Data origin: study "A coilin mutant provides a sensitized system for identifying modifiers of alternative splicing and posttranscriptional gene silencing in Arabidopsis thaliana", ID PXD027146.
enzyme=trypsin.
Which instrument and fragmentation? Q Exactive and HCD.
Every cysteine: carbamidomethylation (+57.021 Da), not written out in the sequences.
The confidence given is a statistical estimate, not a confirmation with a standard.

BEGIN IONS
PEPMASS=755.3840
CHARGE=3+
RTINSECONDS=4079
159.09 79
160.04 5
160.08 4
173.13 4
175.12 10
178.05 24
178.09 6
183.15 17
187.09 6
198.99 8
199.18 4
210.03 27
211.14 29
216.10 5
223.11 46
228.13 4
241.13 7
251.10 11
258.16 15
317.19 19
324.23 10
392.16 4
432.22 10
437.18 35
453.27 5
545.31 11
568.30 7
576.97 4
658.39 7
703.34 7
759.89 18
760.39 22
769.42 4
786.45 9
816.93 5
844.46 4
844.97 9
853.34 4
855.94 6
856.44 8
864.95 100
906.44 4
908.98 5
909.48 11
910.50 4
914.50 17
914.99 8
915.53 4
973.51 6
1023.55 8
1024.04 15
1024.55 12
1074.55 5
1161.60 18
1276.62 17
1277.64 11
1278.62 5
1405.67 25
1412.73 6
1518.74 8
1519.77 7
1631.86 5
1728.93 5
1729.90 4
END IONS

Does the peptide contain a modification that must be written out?
No, nothing to report.

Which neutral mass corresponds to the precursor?
Using (m/z − 1.00728) × 3, the mass is 2263.130 Da.

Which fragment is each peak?
y1 +R 175.12; y3 +AA 317.19; y4 +D 432.22; y5 +L 545.31; y6 +I 658.39; y7 +Q 786.45; y9 +CK 1074.55; y10 +S 1161.60; y11 +D 1276.62; y12 +E 1405.67; y12(2+) 703.34; y13 +I 1518.74; y13(2+) 759.89; y14 +L 1631.86; y15 +P 1728.93; y15(2+) 864.95; y16(2+) +V 914.50; b2 +SY 251.10; b3 +W 437.18; y7-17 769.42; y15-18(2+) 855.94; y15-17(2+) 856.44; a2 223.11; int. PL-28 183.15; int. PL 211.14; int. PLI 324.23; int. PLIE 453.27; int. PLIED 568.30; immonium W 159.09; y13(2+)+i 760.39

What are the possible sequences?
{"SYWVPLIEDSCKQILDAAR": "very strong"}

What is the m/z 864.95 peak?
At m/z 864.95: y15(2+), corresponding to the last 15 residues (PLIEDSCKQILDAAR), charge 2+.

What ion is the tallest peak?
The peak at m/z 864.95 is y15(2+): the last 15 residues (PLIEDSCKQILDAAR), charge 2+.

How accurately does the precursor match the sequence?
The calculated m/z comes out at 755.3842, for an error of -0.2 ppm.